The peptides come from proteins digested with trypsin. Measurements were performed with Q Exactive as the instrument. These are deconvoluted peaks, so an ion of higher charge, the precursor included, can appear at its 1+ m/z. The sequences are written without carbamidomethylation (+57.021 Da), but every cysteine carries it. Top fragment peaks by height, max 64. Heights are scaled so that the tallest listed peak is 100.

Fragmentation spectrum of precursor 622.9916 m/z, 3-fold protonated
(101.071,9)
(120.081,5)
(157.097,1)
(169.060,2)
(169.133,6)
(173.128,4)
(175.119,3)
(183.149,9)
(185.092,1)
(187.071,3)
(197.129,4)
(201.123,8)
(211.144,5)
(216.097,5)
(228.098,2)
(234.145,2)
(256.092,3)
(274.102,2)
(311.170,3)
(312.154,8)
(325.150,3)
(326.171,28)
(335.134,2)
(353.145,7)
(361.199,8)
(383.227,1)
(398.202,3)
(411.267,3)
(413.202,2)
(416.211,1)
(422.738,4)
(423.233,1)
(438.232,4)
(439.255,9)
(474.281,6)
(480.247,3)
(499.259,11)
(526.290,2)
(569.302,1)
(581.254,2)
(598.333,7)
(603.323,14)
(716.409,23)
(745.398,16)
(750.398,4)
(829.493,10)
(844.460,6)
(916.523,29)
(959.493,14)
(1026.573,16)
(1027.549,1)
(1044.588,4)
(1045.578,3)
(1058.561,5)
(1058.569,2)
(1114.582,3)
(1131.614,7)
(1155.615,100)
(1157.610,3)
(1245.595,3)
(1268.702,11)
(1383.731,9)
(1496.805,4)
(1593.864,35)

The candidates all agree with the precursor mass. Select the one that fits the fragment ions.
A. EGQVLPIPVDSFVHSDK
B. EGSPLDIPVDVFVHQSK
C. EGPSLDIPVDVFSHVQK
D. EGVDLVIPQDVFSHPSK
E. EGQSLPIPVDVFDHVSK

The answer is B. Matched b and y ion counts: 1 for A, 16 for B, 12 for C, 2 for D and 2 for E.

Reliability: 0.99
Fragment annotation:
  101.071 Q immonium
  120.081 F immonium
  157.097 SP-28 internal
  169.060 b_2-18
  169.133 PV-28 internal
  183.149 PL-28 internal
  185.092 SP internal
  187.071 b_2
  197.129 PV internal
  211.144 PL internal
  216.097 QS internal
  234.145 y_2
  256.092 b_3-18
  274.102 b_3
  312.154 PVD internal
  326.171 PLD internal
  353.145 b_4-18
  413.202 SPLD internal
  422.738 y_7(2+)
  439.255 PLDI internal
  480.247 y_8(2+)
  499.259 y_4
  569.302 y_10-18(2+)
  581.254 b_6-18
  598.333 y_5
  745.398 y_6
  844.460 y_7
  959.493 y_8
  1058.561 y_9
  1155.615 y_10
  1268.702 y_11
  1383.731 y_12
  1496.805 y_13
  1593.864 y_14